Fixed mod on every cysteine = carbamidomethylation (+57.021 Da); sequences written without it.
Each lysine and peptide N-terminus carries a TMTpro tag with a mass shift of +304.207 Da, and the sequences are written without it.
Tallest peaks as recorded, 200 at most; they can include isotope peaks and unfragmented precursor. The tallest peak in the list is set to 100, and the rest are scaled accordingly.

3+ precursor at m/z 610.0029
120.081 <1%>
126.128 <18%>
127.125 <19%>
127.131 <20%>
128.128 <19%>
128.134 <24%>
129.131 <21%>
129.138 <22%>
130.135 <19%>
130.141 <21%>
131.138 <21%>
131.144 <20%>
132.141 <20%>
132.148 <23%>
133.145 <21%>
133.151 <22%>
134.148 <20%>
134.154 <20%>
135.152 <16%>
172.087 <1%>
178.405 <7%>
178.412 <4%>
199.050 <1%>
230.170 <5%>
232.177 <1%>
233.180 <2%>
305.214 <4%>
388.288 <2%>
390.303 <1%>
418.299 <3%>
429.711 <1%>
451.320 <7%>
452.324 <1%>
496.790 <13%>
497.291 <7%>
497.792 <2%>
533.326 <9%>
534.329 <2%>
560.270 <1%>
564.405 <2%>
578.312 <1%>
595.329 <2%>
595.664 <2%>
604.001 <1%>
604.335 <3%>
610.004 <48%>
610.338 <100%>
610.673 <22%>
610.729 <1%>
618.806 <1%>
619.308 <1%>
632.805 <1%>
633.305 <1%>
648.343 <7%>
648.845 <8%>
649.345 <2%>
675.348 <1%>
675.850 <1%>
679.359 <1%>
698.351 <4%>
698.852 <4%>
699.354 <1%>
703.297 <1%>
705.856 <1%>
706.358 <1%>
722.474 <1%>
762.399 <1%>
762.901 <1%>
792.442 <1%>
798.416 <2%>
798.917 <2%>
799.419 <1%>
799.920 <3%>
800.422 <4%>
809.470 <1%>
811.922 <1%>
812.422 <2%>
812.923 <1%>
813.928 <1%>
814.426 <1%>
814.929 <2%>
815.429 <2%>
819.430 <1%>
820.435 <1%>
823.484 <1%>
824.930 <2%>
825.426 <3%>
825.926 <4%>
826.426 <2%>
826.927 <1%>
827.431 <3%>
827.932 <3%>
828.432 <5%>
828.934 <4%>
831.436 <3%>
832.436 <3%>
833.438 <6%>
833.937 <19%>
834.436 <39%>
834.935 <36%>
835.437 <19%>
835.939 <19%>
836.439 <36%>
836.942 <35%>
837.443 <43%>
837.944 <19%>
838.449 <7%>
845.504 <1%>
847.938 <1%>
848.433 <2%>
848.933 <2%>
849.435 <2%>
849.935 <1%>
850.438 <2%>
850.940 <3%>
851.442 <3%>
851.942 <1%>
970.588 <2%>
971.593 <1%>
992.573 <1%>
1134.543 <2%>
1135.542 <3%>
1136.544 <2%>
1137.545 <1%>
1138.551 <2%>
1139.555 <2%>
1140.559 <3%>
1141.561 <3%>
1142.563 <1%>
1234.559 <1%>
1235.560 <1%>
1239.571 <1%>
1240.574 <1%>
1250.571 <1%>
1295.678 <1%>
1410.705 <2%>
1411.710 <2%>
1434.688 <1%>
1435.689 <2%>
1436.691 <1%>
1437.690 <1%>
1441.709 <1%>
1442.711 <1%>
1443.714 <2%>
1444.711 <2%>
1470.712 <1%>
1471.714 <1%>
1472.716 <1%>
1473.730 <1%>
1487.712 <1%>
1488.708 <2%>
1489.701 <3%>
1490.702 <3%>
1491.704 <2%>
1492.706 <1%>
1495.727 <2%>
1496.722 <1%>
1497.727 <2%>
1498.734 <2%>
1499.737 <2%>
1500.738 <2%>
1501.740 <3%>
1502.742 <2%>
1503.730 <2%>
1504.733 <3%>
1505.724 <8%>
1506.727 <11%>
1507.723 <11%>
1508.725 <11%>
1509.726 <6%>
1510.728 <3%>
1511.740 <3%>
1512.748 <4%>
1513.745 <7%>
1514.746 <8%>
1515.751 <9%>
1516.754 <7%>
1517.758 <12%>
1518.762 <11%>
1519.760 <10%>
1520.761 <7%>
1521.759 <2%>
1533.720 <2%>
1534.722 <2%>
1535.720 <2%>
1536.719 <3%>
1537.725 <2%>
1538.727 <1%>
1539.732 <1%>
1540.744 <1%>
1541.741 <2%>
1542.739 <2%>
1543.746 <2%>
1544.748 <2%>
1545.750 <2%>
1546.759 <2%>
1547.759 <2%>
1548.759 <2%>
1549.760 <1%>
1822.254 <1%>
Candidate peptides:
  LDSTDFTGTIK and a sodium ion in place of a proton (+21.982 Da), position not fixed by the fragments (0.40)
Identified fragments:
120.081: F immonium
126.128: reporter ion
127.125: reporter ion
127.131: reporter ion
128.128: reporter ion
128.134: reporter ion
129.131: reporter ion
129.138: reporter ion
130.135: reporter ion
130.141: reporter ion
131.138: reporter ion
131.144: reporter ion
132.141: reporter ion
132.148: reporter ion
133.145: reporter ion
133.151: reporter ion
134.148: reporter ion
134.154: reporter ion
135.152: reporter ion
305.214: tag ion
390.303: a1
418.299: b1
451.320: y1
452.324: y1 iso1
533.326: b2
534.329: b2 iso1
564.405: y2
604.001: precursor-H2O 3+
604.335: precursor-NH3 3+
610.004: precursor 3+
610.338: precursor 3+ iso1
610.673: precursor 3+ iso2
648.343: y9 2+
648.845: y9 2+ iso1
649.345: y9 2+ iso2
705.856: y10 2+
706.358: y10 2+ iso1
722.474: y4
970.588: y6
971.593: y6 iso1
1295.678: y9
1410.705: y10
1411.710: y10 iso1

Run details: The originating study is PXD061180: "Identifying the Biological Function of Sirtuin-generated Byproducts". Organism: Homo sapiens. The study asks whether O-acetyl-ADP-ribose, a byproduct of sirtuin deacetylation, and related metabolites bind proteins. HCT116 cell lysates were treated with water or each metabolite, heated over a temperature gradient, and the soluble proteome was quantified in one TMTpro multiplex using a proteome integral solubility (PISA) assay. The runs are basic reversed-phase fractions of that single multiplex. Sample conditions: strain: HCT116; material: cell lysate; extract: soluble fraction after 48-58 °C heat gradient; multiplexed treatments: water control, O-acetyl-ADP-ribose, ADP-ribose, nicotinamide, NAD, AMP (1 mM each). The digest was prepared with trypsin. MS/MS on Orbitrap Fusion Lumos, fragmentation by HCD.